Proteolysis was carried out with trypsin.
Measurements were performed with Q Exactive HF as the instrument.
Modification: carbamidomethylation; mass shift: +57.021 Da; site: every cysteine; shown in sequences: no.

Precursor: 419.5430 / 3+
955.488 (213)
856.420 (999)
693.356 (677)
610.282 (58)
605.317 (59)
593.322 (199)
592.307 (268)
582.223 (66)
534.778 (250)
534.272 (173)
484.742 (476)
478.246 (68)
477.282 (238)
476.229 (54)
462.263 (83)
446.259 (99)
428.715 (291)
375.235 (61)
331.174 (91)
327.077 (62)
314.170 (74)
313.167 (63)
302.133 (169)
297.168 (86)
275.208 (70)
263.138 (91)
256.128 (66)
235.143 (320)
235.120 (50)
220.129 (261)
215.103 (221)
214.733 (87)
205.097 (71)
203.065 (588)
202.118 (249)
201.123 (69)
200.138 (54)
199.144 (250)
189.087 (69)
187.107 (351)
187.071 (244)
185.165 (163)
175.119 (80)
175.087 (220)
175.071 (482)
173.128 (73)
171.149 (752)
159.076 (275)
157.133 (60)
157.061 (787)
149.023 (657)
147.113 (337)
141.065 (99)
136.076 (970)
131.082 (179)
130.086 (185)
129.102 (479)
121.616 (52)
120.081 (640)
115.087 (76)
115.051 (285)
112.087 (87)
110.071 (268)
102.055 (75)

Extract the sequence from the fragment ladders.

The uncharged mass of the precursor at m/z 419.5430 (3+) is 1255.607 Da.

The y-ion series, read from the C-terminus, with a start of 19.018 (water plus a proton):
y1 147.113: +128.095 = K
y2 275.208: +128.095 = K
y? 477.282: +202.074 = possibly A + M, or D + S (order not shown)
y? 592.307: +115.025 = D
y? 693.356: +101.049 = T
y? 856.420: +163.064 = Y
y? 955.488: +99.068 = V
Beyond the last y ion, up to the whole peptide (MH+): 301.13 = a gap of unknown composition

The b series goes from the N-terminus, and its starting value is a proton (1.007):
b2 203.065: +202.058 = possibly A + M, or D + S (order not shown)
b3 302.133: +99.068 = V

So far the sequence reads [202.058]VVYTD[202.074]KK, with masses in place of the unread parts.

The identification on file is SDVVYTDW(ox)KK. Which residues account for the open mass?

The gap of 202.058 is SD, calculated 202.059.
The gap of 202.074 is W(ox), calculated 202.074.
Peptide mass: 1255.608 Da (calculated).

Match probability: 0.90
Matched peaks:
mz,ion
147.113,y1
275.208,y2
477.282,y3
592.307,y4
693.356,y5
856.420,y6
428.715,y6++
955.488,y7
478.246,y7++
203.065,b2
302.133,b3
129.102,y1-H2O
130.086,y1-NH3
175.071,a2
314.170,int. DVV
582.223,int. YTDW(ox)
136.076,Y immonium